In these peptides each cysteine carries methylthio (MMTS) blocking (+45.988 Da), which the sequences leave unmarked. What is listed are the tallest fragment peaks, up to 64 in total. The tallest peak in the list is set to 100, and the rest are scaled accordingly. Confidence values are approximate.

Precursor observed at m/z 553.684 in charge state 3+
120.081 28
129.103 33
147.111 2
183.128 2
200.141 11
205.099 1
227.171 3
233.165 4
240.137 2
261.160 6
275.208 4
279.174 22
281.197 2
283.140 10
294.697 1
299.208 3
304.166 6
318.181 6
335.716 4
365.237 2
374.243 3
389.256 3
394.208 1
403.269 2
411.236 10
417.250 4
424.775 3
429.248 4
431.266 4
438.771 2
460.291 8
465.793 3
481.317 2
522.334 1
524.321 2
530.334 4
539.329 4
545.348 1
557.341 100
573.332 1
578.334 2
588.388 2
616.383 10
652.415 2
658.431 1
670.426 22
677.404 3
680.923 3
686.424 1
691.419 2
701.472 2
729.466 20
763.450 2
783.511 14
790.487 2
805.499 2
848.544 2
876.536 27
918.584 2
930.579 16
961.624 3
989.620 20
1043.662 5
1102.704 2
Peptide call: AKVGFLLFLLPGQKK (confident, 99%)
Mods: none
Elemental formula: C82H135N19O17
Calculated mass: 1658.0283 Da
Backbone bonds with an ion: 12 of 14
Annotated peaks: {"120.081": "immonium F", "129.103": "y1-H2O", "147.111": "y1", "200.141": "b2", "205.099": "internal-GF", "233.165": "internal-FL-CO", "261.160": "internal-FL", "275.208": "y2", "279.174": "y5++", "281.197": "b3-H2O", "283.140": "internal-PGQ", "299.208": "b3", "304.166": "internal-VGF", "318.181": "internal-GFL", "335.716": "y6++", "365.237": "b7++", "374.243": "internal-FLL", "403.269": "y3", "411.236": "internal-PGQK", "417.250": "internal-VGFL", "431.266": "internal-GFLL", "438.771": "b8++", "460.291": "y4", "465.793": "y8++", "522.334": "y9++", "557.341": "y5", "588.388": "a6", "616.383": "b6", "652.415": "y11++", "670.426": "y6", "680.923": "y12++", "701.472": "a7", "729.466": "b7", "783.511": "y7", "848.544": "a8", "876.536": "b8", "930.579": "y8", "961.624": "a9", "989.620": "b9", "1043.662": "y9", "1102.704": "b10"}

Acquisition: Derived from Paramecium triaurelia. Sample conditions: strain: 51; material: whole cells; time: about 1.5 h before onset of autogamy; extract: anti-FLAG immunoprecipitation. Digestion: trypsin. Which instrument? LTQ Orbitrap Elite.